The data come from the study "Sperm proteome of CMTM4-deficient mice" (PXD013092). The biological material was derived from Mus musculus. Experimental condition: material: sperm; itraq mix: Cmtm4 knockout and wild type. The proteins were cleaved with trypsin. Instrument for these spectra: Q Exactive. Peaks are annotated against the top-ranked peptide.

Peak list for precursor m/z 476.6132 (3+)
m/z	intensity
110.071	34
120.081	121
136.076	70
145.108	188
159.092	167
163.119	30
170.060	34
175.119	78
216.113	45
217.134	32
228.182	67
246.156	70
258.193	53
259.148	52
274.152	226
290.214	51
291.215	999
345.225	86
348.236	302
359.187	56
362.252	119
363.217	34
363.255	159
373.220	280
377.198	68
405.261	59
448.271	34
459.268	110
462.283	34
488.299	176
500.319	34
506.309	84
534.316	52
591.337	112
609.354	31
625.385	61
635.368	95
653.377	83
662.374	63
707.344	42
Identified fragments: 120.08 (F immonium), 145.11 (whole tag), 159.09 (W immonium), 258.19 (b1), 259.15 (y3-NH3^2), 291.22 (y1), 348.24 (y2), 405.26 (b2), 488.30 (b3-H2O), 506.31 (b3), 534.32 (y3), 591.34 (y4), 625.39 (a4), 635.37 (b4-H2O), 653.38 (b4), 662.37 (y5)
Assignment: [iTRAQ4plex]-LFTFIAGWGK[iTRAQ4plex]
Confidence: secure, 99%
Modifications: an iTRAQ 4-plex tag on the N-terminus and an iTRAQ 4-plex tag on K10
Chemical formula: C66[13C]6H106N14[15N]2O14
Theoretical neutral mass: 1426.8216 Da
Matched intensity: 59%
Backbone bonds with an ion: 9 of 9
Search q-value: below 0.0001
From protein: Aquaporin-7 (Aqp7, O54794)
Location: 220-229
Taxon: Mus musculus
Measured neutral mass: 1426.818 Da